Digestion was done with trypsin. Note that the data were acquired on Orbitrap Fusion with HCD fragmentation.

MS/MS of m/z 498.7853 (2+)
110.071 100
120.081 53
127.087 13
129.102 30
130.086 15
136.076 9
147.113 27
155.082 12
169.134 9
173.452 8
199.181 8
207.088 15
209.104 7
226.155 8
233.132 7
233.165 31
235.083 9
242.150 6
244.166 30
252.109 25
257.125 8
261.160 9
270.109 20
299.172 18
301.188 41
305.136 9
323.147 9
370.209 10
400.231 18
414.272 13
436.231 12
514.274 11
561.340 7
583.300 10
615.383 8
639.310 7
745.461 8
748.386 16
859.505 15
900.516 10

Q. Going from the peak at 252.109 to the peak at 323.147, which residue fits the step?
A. Spacing 71.038 -> alanine (A), residue mass 71.037.

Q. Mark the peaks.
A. 110.071: Imm-H | 120.081: Imm-F | 127.087: GP-CO internal | 129.102: y1-H2O | 130.086: y1-NH3 | 147.113: y1 | 155.082: GP internal | 226.155: y2-H2O | 233.165: LF-CO internal | 235.083: b2-NH3 | 244.166: y2 | 252.109: b2 | 261.160: LF internal | 299.172: NAL internal | 301.188: y3 | 305.136: b3-H2O | 323.147: b3 | 414.272: y4 | 436.231: b4 | 561.340: y5 | 583.300: b5 | 745.461: y7 | 859.505: y8

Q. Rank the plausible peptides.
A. HNALFIGPK
Confidence: 99%

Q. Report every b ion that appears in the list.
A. b2, b3, b4 and b5.

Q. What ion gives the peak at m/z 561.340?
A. Ion: y5. m/z: 561.340. Corresponds to the last 5 residues (FIGPK), charge 1+.

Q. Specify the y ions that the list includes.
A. y1, y2, y3, y4, y5, y7 and y8.

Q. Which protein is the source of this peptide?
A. 4-hydroxybutyrate coenzyme A transferase (cat, D5RAM8), residues 78 to 86.